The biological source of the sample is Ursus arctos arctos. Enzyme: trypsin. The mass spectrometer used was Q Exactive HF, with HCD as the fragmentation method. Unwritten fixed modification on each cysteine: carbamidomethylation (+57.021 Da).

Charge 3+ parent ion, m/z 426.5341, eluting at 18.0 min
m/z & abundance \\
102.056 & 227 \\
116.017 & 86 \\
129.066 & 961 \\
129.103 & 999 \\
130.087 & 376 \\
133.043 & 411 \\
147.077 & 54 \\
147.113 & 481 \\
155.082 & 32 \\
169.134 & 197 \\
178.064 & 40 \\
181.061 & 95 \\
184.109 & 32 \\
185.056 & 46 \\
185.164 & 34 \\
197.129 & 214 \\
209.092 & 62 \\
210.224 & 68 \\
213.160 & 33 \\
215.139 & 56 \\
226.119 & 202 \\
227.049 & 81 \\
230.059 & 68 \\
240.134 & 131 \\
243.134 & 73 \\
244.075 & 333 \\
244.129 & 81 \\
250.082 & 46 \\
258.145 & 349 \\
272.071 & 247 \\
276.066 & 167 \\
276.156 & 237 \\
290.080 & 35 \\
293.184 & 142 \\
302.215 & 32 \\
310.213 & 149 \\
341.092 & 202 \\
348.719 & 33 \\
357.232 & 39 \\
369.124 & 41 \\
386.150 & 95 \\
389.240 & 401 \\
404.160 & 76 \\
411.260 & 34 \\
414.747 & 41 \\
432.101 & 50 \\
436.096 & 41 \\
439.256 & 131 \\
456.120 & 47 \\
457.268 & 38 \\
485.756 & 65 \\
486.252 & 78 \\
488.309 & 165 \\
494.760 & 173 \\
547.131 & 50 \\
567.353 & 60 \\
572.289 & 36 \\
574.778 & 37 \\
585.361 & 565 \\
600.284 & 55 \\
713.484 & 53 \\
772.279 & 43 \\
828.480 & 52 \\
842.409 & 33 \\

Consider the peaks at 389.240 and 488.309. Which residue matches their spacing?
Observed difference: 99.069. Matching residue: valine (V). Residue mass: 99.068.

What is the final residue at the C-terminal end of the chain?
K = lysine.

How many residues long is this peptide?
10 amino acid residues.

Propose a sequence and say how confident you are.
ECCDKPVLEK [very high, 99%]

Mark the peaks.
147.113 -> y1, 276.156 -> y2, 389.240 -> y3, 488.309 -> y4, 585.361 -> y5, 293.184 -> y5^2, 357.232 -> y6^2, 828.480 -> y7, 414.747 -> y7^2, 494.760 -> y8^2, 574.778 -> y9^2, 290.080 -> b2, 129.103 -> y1-18, 130.087 -> y1-17, 258.145 -> y2-18, 567.353 -> y5-18, 348.719 -> y6-17^2, 485.756 -> y8-18^2, 486.252 -> y8-17^2, 272.071 -> b2-18, 432.101 -> b3-18, 547.131 -> b4-18, 772.279 -> b6-18, 102.056 -> a1, 169.134 -> int(PV-28), 185.164 -> int(VL-28), 197.129 -> int(PV), 213.160 -> int(VL), 215.139 -> int(LE-28), 243.134 -> int(LE), 244.129 -> int(DK), 276.066 -> int(CD), 310.213 -> int(PVL), 404.160 -> int(CDK), 436.096 -> int(CCD), 439.256 -> int(PVLE), 133.043 -> C(cam) immonium

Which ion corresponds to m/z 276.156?
What appears at m/z 276.156 is y2, namely the last 2 residues (EK), charge 1+.

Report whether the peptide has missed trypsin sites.
The peptide contains none.

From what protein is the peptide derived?
Albumin (ALB, A0A452QRW5, Ursus americanus), residues 298 to 307 (shared; other genes: 1).